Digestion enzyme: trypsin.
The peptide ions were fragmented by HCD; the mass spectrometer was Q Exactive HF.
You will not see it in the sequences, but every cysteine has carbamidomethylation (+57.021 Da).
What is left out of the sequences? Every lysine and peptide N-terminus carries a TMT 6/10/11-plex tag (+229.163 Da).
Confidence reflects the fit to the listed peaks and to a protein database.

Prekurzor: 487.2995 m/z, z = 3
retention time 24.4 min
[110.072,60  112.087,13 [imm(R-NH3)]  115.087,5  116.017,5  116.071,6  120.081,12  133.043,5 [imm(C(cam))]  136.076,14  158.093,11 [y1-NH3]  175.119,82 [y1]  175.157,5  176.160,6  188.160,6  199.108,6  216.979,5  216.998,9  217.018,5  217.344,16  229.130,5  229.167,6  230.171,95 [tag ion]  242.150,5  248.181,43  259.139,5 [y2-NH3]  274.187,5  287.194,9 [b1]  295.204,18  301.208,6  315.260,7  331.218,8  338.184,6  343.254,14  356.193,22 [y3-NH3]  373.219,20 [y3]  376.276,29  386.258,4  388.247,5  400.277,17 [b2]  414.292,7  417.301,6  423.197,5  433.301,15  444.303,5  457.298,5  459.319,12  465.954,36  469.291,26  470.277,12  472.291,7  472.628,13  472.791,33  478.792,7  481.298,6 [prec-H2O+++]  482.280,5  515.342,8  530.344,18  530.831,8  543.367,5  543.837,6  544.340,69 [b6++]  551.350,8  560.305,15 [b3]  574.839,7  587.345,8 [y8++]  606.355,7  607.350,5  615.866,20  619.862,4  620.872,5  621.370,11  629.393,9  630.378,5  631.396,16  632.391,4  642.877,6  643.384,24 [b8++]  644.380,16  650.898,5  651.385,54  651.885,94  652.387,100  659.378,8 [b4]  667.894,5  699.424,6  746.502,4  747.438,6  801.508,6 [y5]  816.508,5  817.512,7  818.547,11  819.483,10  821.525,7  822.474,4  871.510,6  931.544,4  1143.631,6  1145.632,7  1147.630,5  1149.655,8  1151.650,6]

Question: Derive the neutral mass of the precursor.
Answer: A neutral mass of 1458.877 Da follows from (m/z − 1.00728) × 3.

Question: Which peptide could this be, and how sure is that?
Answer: GLCVAKPTR
Reliability: very high
Competing matches: none

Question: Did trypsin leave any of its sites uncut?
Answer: Missed sites: 0.

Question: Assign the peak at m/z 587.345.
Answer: Assignment for m/z 587.345: y8++, i.e. the last 8 residues (LCVAKPTR), charge 2+.